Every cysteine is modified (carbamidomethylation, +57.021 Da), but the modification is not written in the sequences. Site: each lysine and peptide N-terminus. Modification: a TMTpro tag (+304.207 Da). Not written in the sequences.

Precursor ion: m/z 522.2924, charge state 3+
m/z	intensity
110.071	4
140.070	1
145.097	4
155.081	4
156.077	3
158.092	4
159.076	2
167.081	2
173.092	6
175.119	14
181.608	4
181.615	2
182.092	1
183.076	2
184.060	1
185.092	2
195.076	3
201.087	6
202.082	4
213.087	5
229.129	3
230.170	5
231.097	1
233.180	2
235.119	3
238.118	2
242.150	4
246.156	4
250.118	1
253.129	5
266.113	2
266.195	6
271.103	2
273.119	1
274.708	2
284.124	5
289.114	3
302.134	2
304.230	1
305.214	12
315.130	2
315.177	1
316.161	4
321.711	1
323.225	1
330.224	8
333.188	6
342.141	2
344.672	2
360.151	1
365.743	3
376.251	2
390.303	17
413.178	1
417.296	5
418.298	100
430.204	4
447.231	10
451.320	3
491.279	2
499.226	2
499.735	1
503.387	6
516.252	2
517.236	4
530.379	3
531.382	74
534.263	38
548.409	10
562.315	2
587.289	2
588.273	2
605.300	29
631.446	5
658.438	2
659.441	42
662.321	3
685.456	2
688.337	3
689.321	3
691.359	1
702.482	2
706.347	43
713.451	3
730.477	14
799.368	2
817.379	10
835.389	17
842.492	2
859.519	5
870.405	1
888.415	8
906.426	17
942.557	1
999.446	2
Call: LLQAETASNSAR
Assignment confidence: 0.99
Chemical formula: C59[13C]7H114N18[15N]2O23
Calculated monoisotopic mass: 1563.8541 Da
Intensity explained: 83%
Bonds covered: 11 of 11
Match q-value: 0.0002
Protein's organism: Homo sapiens
Residues whose order the peaks leave open: none
Annotated peaks: 145.097 int. TA-CO | 155.081 int. TA-H2O | 158.092 y1-NH3 | 159.076 int. AS | 173.092 int. TA | 175.119 y1 | 183.076 int. AE-H2O | 201.087 int. AE | 202.082 int. SN | 213.087 int. ET-H2O | 229.129 y2-NH3 | 231.097 int. ET | 242.150 int. LQ | 246.156 y2 | 271.103 int. SNS-H2O | 273.119 int. ASN | 284.124 int. AET-H2O | 289.114 int. SNS | 302.134 int. AET | 305.214 cleaved tag | 315.177 y3-H2O | 316.161 y3-NH3 | 333.188 y3 | 344.672 y7-H2O++ | 360.151 int. ASNS | 390.303 a1 | 418.298 b1 | 430.204 y4-NH3 | 447.231 y4 | 503.387 a2 | 516.252 y5-H2O | 517.236 y5-NH3 | 531.382 b2 | 534.263 y5 | 587.289 y6-H2O | 588.273 y6-NH3 | 605.300 y6 | 631.446 a3 | 659.441 b3 | 688.337 y7-H2O | 689.321 y7-NH3 | 702.482 a4 | 706.347 y7 | 713.451 b4-NH3 | 730.477 b4 | 817.379 y8-H2O | 835.389 y8 | 842.492 b5-NH3 | 859.519 b5 | 888.415 y9-H2O | 906.426 y9 | 942.557 b6-H2O

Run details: Taxonomy: Homo sapiens. Sample conditions: material: Merkel cell carcinoma cells. Digestion: trypsin. Data were collected with HCD fragmentation on Orbitrap Eclipse.